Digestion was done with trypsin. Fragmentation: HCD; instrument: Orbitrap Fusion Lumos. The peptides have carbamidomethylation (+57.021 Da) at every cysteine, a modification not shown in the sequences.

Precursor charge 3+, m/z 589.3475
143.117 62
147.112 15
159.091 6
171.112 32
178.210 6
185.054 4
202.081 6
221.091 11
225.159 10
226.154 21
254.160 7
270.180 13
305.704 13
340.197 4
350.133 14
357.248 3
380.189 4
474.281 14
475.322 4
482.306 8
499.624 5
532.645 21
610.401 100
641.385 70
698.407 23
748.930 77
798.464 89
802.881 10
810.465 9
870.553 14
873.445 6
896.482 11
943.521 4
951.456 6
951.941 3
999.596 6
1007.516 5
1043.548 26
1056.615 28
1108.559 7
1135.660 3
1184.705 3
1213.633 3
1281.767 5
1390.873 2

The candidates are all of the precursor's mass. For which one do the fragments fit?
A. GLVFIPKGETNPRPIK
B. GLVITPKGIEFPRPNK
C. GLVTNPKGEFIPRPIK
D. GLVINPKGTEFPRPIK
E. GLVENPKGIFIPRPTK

C
Matches (b and y ions) = 9 for A, 6 for B, 18 for C, 9 for D and 6 for E.

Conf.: 99%
Assignments:
143.117  a2
147.112  y1
171.112  b2
226.154  internal PK
254.160  internal PR
270.180  b3
305.704  y5++
340.197  internal NPK
357.248  y3
499.624  y13+++
532.645  y14+++
610.401  y5
641.385  y11++
698.407  y12++
748.930  y13++
798.464  y14++
810.465  b15++
870.553  y7
896.482  b9
999.596  y8
1043.548  b10
1056.615  y9
1184.705  y10
1281.767  y11
Another precursor seems to contribute: YGEYFTGAM[Oxidation]GAESIKK (3+), giving b2 221.091, b3 350.133, y4 475.322, y10 1007.516, y11 1108.559